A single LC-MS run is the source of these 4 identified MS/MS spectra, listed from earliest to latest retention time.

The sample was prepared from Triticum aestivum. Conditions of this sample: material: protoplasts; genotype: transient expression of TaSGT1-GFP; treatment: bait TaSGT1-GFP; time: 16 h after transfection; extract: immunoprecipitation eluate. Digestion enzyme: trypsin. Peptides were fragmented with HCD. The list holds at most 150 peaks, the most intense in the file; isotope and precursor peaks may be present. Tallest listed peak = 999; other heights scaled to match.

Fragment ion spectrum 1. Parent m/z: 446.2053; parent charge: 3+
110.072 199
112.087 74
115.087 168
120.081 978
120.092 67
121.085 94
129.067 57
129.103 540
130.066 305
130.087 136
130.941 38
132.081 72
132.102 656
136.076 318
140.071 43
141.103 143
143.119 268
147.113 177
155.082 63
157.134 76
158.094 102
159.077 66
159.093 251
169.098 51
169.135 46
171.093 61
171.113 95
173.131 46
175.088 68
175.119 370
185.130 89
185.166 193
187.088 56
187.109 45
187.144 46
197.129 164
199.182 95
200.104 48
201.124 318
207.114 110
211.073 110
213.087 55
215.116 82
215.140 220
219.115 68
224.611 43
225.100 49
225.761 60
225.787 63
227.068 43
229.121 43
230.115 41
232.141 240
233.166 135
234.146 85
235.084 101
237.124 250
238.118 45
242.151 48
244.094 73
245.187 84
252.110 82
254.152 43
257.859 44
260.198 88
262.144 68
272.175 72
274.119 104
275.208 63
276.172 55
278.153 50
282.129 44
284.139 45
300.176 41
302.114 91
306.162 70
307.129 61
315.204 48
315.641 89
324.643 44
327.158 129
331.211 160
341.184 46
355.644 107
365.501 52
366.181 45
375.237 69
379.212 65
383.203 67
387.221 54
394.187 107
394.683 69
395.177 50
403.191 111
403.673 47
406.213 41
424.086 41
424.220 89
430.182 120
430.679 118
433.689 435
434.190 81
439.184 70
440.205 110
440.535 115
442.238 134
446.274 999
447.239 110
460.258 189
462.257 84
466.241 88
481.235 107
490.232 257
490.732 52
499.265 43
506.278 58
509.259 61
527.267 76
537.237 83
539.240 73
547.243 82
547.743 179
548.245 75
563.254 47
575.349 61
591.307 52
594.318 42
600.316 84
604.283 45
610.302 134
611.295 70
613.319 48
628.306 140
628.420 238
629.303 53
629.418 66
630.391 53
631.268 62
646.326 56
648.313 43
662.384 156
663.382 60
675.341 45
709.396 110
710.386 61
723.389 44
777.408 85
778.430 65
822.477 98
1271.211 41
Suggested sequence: EIDIGVPDEVGR and a calcium ion in place of two protons (+37.947 Da), position not fixed by the fragments (90%)
Peak annotations: 433.689 y8^2 | 175.119 y1 | 490.232 y9^2 | 232.141 y2 | 215.140 a2 | 460.258 y4 | 547.743 y10^2 | 331.211 y3 | 442.238 y4-H2O | 327.158 y9^3 | 440.535 precursor-NH3^3 | 403.191 y11^3 | 440.205 precursor-H2O^3 | 355.644 y6^2 | 158.094 y1-NH3 | 215.116 y2-NH3 | 434.190 y8^2 M+1 | 548.245 y10^2 M+1 | 112.087 imm(R-NH3) | 365.501 y10^3 | 490.732 y9^2 M+1 | 604.283 y11^2 | 254.152 int(GVP)

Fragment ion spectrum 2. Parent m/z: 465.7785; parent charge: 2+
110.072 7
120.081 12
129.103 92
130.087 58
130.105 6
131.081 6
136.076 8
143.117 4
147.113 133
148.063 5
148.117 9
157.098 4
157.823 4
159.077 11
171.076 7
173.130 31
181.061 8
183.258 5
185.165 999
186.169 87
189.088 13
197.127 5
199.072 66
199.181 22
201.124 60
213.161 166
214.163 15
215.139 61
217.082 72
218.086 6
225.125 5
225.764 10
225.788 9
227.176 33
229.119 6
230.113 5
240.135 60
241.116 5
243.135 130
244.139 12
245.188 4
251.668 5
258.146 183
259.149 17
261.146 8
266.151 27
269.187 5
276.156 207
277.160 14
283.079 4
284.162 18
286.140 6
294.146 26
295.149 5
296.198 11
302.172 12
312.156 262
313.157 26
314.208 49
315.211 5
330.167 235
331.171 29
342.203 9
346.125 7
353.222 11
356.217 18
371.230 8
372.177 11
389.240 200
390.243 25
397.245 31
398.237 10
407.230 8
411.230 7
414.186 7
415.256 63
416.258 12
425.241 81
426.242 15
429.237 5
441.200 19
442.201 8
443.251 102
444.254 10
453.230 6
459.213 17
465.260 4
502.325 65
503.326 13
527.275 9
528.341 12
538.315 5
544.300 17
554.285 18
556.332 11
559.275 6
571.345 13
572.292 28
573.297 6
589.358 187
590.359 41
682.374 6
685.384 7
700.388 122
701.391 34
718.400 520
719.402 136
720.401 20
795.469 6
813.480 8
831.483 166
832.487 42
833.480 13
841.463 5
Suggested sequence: VIESLLEK (99%)
Chemical formula: C42H75N9O14 | Precursor error: -1.0 ppm | Intensity explained: 86% | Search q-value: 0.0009 | Residues the ladder does not order: none
Peak annotations: 185.165 a2 | 718.400 y6 | 312.156 int(IES-H2O) | 330.167 int(IES) | 276.156 y2 | 389.240 y3 | 589.358 y5 | 258.146 y2-H2O | 831.483 y7 | 213.161 b2 | 719.402 y6 M+1 | 147.113 y1 | 243.135 int(IE) | 700.388 y6-H2O | 443.251 int(IESL) | 129.103 y1-H2O | 186.169 a2 M+1 | 217.082 int(ES) | 199.072 int(ES-H2O) | 502.325 y4 | 215.139 int(IE-CO) | 201.124 int(SL) | 130.087 y1-NH3 | 314.208 a3 | 832.487 y7 M+1 | 590.359 y5 M+1 | 701.391 y6-H2O M+1 | 227.176 int(LL) | 173.130 int(SL-CO) | 331.171 int(IES) M+1 | 313.157 int(IES-H2O) M+1 | 390.243 y3 M+1 | 199.181 int(LL-CO) | 720.401 y6 M+2 | 356.217 int(LLE) | 259.149 y2-H2O M+1 | 214.163 b2 M+1 | 277.160 y2 M+1 | 571.345 y5-H2O | 189.088 int(ES-CO) | 503.326 y4 M+1 | 244.139 int(IE) M+1 | 444.254 int(IESL) M+1 | 148.117 y1 M+1 | 342.203 b3 | 813.480 y7-H2O | 371.230 y3-H2O | 411.230 b4-H2O | 130.105 y1-H2O M+1 | 218.086 int(ES) M+1 | 225.125 int(IE-H2O) | 315.211 a3 M+1 | 251.668 y4^2 | 429.237 b4

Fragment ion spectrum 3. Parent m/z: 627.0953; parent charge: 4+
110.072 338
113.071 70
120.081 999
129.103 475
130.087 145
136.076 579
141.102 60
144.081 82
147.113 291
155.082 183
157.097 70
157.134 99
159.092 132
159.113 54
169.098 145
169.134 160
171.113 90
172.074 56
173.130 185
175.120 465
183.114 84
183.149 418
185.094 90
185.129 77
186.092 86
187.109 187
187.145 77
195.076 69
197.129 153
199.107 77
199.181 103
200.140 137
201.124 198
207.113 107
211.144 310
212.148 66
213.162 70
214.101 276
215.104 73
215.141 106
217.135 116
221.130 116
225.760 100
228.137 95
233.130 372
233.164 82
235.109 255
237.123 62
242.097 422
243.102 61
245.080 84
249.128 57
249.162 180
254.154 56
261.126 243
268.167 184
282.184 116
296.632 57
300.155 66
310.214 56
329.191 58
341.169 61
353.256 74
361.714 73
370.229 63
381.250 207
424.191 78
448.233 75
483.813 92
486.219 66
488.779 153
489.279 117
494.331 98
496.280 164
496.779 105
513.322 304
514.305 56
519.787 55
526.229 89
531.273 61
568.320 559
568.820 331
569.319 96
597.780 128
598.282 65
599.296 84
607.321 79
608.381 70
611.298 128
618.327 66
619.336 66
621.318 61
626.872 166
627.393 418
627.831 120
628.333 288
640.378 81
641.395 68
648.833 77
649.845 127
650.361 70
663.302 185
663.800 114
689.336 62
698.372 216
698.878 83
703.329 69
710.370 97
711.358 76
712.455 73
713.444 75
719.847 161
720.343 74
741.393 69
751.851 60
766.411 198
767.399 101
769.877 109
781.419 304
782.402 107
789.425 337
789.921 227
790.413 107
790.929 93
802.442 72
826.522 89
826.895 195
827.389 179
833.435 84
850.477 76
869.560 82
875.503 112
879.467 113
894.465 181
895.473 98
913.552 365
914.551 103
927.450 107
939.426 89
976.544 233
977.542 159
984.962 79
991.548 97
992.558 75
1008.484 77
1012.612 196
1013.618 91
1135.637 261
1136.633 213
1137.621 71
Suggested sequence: PVALINNQFLPYPYYAKPAAVR (99%)
Chemical formula: C121H181N29O29 | Precursor error: -2.4 ppm | Intensity explained: 27% | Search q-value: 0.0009 | Residues the ladder does not order: P1-V2, N7-Q8, F9-L10, A16-K17, P18-V21
Peak annotations: 120.081 imm(F) | 136.076 imm(Y) | 568.320 y10^2 | 175.120 y1 | 568.820 y10^2 M+1 | 513.322 y5 | 1135.637 y10 | 698.372 y12^2 | 1136.633 y10 M+1 | 381.250 b4 | 268.167 b3 | 496.280 y5-NH3 | 169.134 a2 | 197.129 b2 | 649.845 y11^2 | 875.503 y8 | 494.331 b5 | 569.319 y10^2 M+2 | 833.435 b8-NH3 | 698.878 y12^2 M+1 | 424.191 int(YPY) | 850.477 b8 | 353.256 a4 | 712.455 y7 | 608.381 b6 | 519.787 y9^2

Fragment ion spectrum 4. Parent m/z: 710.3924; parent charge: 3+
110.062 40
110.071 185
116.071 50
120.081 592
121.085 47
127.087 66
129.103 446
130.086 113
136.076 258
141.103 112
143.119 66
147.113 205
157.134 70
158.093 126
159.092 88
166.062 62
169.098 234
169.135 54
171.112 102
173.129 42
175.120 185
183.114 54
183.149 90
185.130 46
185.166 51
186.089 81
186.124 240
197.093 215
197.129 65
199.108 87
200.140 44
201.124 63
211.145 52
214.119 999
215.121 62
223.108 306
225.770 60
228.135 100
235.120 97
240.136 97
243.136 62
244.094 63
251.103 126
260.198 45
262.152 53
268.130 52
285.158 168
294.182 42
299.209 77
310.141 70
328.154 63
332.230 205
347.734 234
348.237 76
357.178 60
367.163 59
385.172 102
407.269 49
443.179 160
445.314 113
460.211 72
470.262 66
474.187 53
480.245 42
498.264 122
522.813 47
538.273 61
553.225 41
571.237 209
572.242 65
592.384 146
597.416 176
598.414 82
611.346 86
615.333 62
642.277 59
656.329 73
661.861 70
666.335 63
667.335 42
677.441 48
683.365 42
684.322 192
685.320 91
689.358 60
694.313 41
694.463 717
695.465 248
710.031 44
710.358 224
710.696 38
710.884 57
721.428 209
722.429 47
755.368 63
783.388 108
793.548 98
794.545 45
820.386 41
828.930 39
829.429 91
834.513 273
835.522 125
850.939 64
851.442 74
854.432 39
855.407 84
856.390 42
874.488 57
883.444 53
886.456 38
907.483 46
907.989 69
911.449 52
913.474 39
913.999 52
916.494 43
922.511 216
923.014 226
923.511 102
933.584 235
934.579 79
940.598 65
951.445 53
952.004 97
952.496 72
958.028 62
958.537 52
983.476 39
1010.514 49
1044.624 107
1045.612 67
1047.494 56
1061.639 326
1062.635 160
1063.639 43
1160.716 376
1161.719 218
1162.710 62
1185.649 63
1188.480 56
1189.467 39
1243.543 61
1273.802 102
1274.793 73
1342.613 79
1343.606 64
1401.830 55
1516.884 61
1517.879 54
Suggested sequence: VNAPTEDQIVQVLEFIGKK via the M+1 peak (99%)
Chemical formula: C96H158N24O30 | Intensity explained: 48% | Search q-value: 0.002 | Residues the ladder does not order: V1-N2, P4-E6, G17-K18
Peak annotations: 214.119 b2 | 120.081 imm(F) | 129.103 y1-H2O | 1160.716 y10 | 1061.639 y9 | 834.513 y7 | 186.124 a2 | 933.584 y8 | 923.014 y16^2 M+1 | 1161.719 y10 M+1 | 922.511 y16^2 | 197.093 b2-NH3 | 571.237 int(PTEDQ) | 721.428 y6 | 147.113 y1 | 332.230 y3 | 684.322 int(PTEDQI) | 285.158 b3 | 443.179 int(PTED) | 1062.635 y9 M+1 | 592.384 y5 | 835.522 y7 M+1 | 130.086 y1-NH3 | 445.314 y4 | 1044.624 y9-NH3 | 923.511 y16^2 M+2 | 1273.802 y11 | 685.320 int(PTEDQI) M+1 | 934.579 y8 M+1 | 299.209 int(IGK) | 310.141 int(PTE-H2O) | 470.262 int(QVLE) | 572.242 int(PTEDQ) M+1 | 328.154 int(PTE) | 958.028 y17^2 | 215.121 b2 M+1 | 1516.884 y13 | 357.178 int(DQI) | 1401.830 y12 | 1517.879 y13 M+1 | 951.445 b9-NH3 | 474.187 int(TEDQ) | 268.130 b3-NH3 | 913.999 y16-NH3^2 | 958.537 y17^2 M+1 | 722.429 y6 M+1 | 522.813 y9-NH3^2 | 121.085 imm(F) M+1 | 1063.639 y9 M+2